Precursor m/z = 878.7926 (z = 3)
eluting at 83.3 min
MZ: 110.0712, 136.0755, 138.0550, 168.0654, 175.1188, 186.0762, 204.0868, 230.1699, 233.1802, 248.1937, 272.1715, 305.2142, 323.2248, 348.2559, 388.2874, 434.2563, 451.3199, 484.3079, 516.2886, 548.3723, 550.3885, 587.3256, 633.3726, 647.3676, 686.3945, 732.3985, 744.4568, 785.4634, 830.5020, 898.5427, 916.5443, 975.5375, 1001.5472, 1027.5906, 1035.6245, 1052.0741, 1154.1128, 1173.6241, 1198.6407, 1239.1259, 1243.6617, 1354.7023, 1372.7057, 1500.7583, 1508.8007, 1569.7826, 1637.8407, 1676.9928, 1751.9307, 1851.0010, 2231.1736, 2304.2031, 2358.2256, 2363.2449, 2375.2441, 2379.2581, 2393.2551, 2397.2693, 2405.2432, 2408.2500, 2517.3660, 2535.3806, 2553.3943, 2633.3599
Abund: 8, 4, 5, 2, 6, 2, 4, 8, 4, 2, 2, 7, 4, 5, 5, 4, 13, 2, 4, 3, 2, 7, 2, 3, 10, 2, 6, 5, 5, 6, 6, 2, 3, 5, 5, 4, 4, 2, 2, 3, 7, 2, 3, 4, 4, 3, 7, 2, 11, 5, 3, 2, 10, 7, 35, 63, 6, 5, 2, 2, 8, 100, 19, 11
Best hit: [TMTpro]-ETK[TMTpro]S[Phospho]QESEELVVAGGGGLR 99%
Mods: a TMTpro tag on the N-terminus, a TMTpro tag on K3 and phosphorylation on S4 | Chemical formula: C96[13C]14H187N26[15N]4O41P | Precursor error: +0.0 ppm | Source protein: Protein piccolo (Pclo, Q9JKS6) | Taxon: Rattus norvegicus | Precursor neutral mass: 2633.356 Da
Assigned peaks: 175.1188 is y1 | 516.2886 is y6 | 587.3256 is y7 | 686.3945 is y8 | 785.4634 is y9 | 898.5427 is y10 | 1027.5906 is y11 | 1243.6617 is y13 | 1372.7057 is y14 | 1500.7583 is y15 | 434.2563 is b1 | 484.3079 is b3++ | 1354.7023 is y14-H2O | 1569.7826 is y16-H3PO4 | 1001.5472 is y17-H3PO4++ | 1052.0741 is y18-H3PO4++ | 647.3676 is b6-H3PO4++ | 1751.9307 is b10-H3PO4 | 1851.0010 is b11-H3PO4 | 975.5375 is b12-H3PO4++ | 305.2142 is whole tag

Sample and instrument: Species of origin: Rattus norvegicus. Experimental condition: material: hippocampus; time: aged (70 weeks old at start); extract: phosphopeptide enrichment; tmt mix: ethanol gavage and water gavage rats; fraction: 5. Digestion of the proteins employed trypsin. MS/MS acquired on Q Exactive HF.